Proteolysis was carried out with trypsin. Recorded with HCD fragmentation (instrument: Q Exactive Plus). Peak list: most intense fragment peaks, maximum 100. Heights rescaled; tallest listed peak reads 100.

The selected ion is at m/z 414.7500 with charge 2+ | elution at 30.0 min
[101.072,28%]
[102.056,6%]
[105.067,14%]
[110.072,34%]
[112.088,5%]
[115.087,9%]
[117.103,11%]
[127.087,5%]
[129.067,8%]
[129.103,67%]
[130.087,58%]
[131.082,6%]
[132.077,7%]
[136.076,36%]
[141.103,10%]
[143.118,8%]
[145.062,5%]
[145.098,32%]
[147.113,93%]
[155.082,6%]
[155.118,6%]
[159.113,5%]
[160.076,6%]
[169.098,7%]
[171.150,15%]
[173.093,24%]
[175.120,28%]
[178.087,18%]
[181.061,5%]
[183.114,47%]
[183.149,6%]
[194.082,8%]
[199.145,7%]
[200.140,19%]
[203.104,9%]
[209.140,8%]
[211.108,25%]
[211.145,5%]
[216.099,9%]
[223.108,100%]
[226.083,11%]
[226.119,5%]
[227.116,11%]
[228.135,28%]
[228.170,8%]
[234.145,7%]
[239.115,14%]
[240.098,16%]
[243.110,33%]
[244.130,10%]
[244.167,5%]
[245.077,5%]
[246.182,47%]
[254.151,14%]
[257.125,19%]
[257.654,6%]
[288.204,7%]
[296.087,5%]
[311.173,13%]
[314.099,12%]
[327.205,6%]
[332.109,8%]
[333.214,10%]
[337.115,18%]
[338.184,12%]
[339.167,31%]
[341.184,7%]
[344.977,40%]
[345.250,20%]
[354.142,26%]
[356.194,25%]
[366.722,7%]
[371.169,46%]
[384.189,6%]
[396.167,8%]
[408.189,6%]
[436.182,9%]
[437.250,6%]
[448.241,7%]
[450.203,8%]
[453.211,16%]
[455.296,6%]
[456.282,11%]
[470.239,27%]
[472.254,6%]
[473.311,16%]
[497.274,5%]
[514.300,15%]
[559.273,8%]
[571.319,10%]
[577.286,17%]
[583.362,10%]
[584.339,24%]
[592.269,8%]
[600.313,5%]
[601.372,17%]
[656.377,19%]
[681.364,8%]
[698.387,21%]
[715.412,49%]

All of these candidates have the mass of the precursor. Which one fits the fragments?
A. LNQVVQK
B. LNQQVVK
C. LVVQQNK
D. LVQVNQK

B, peptide LNQQVVK. The b and y ion matches total 6 for A, 8 for B, 2 for C and 2 for D.

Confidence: confident
Fragment ions: imm(Q) (101.072), y1-H2O (129.103), y1-NH3 (130.087), y1 (147.113), a2 (200.140), b2-NH3 (211.108), b2 (228.135), y2-H2O (228.170), y2 (246.182), int QVV (327.205), b3-H2O (338.184), b3-NH3 (339.167), y3 (345.250), b3 (356.194), int NQQ (371.169), y4-NH3 (456.282), int NQQV (470.239), y4 (473.311), y5-NH3 (584.339), y5 (601.372), y6-NH3 (698.387), y6 (715.412)